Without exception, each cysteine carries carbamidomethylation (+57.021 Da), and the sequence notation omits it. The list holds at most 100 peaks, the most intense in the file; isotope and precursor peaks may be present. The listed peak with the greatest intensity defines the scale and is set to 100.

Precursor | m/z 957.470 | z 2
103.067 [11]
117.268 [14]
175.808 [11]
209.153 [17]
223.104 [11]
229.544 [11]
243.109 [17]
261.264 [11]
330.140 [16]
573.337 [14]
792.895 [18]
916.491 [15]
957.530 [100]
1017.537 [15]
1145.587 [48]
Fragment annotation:
y5	573.337
y9	916.491
y10	1017.537
y12	1145.587
y16^2	792.895
b2	243.109
b3	330.140
Possible peptides:
1. NQSPVDQGATGASQGLLDR, 0.90
Modified residues: none | Bond coverage: 6 of 18 | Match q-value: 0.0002 | Protein: Syndecan-1 (SDC1, P18827) | Location: 231-249 | Neutral mass: 1912.925 Da

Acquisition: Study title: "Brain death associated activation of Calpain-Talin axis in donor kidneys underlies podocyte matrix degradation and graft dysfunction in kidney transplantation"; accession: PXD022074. Origin (species): Homo sapiens. The sample: run type: fraction series; material: kidney cortex biopsy, pooled; fraction: gel slice 07. Digestion protease: trypsin. Measurements were performed with Q Exactive HF as the instrument.